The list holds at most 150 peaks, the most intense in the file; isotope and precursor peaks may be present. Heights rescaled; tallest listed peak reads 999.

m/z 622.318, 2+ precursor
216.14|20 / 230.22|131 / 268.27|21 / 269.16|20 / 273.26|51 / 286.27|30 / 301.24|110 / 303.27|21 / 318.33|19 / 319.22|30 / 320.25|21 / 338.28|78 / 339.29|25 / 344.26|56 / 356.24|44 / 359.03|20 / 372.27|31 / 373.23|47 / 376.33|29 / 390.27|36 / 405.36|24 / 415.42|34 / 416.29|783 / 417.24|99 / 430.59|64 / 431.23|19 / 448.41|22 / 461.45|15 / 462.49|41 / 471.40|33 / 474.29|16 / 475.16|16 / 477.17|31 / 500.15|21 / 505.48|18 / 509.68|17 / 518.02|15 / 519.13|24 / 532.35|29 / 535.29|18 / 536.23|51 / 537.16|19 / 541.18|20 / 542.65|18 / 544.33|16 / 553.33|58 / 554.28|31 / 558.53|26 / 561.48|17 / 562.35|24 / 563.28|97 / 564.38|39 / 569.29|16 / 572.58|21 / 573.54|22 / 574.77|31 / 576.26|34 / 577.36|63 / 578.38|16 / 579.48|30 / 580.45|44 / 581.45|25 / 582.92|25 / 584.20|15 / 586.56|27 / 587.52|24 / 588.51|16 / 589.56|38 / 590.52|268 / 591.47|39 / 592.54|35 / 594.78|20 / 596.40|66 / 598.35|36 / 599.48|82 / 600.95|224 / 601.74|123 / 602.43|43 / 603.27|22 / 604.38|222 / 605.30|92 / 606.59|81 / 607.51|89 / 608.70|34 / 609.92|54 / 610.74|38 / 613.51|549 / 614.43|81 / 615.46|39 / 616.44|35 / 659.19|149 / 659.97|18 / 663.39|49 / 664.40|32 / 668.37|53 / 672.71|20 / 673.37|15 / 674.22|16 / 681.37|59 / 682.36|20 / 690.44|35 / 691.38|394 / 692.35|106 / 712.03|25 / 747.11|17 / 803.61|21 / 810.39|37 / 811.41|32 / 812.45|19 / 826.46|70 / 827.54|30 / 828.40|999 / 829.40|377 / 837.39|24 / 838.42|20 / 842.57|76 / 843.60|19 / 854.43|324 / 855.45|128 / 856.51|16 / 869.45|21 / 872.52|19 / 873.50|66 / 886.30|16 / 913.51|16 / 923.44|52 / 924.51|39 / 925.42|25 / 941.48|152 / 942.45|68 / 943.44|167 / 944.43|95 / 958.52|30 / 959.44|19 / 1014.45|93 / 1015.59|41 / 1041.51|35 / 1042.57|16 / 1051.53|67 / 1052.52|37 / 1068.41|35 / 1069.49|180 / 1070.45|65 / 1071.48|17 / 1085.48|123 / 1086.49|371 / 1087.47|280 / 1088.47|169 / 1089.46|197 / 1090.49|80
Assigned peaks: 303.27 = y(2) +QR, 390.27 = y(3) +S, 553.33 = y(4) +Y, 681.37 = y(5) +Q, 828.40 = y(6) +F, 943.44 = y(7) +D, 301.24 = b(1) +[+229.1629]-A, 416.29 = b(2) +D, 563.28 = b(3) +F, 691.38 = b(4) +Q, 854.43 = b(5) +Y, 941.48 = b(6) +S, 1069.49 = b(7) +Q, 373.23 = y(3)-NH3, 536.23 = y(4)-NH3, 810.39 = y(6)-H2O, 837.39 = b(5)-NH3, 923.44 = b(6)-H2O, 1051.53 = b(7)-H2O, 273.26 = a(1), 613.51 = p-H2O^2, 417.24 = b(2) 13C, 537.16 = y(4)-NH3 13C, 564.38 = b(3) 13C, 682.36 = y(5) 13C, 692.35 = b(4) 13C, 829.40 = y(6) 13C, 855.45 = b(5) 13C, 942.45 = b(6) 13C, 944.43 = y(7) 13C, 1070.45 = b(7) 13C
ID: [+229.1629]-ADFQYSQR (99%)
Modifications: a TMT 6/10/11-plex tag on the N-terminus; Molecular formula: C52[13C]4H83N14[15N]O17; Calculated mass: 1242.6196 Da; Bond coverage: 7 of 7; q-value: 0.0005; Protein's organism: Homo sapiens; Observed mass: 1242.621 Da; Stretches of unproven order: none

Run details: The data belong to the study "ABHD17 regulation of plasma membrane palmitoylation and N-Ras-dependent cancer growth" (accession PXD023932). The sample was prepared from Homo sapiens. The study characterises ABD957, a selective covalent inhibitor of ABHD17 depalmitoylases, and its effects on N-Ras and proteome-wide protein palmitoylation in NRAS-mutant acute myeloid leukemia cells. OCI-AML3 cells were treated with inhibitors (for example ABD957 or Palmostatin M) and metabolically labelled in situ with the alkyne fatty acid probe 17-ODYA. Labelled proteins were then enriched and quantified by LC-MS. The sample: strain: OCI-AML3; material: cells. Protease for the digest: trypsin. How were the ions fragmented? By CID. Expect fragment mass errors of up to 0.5 m/z.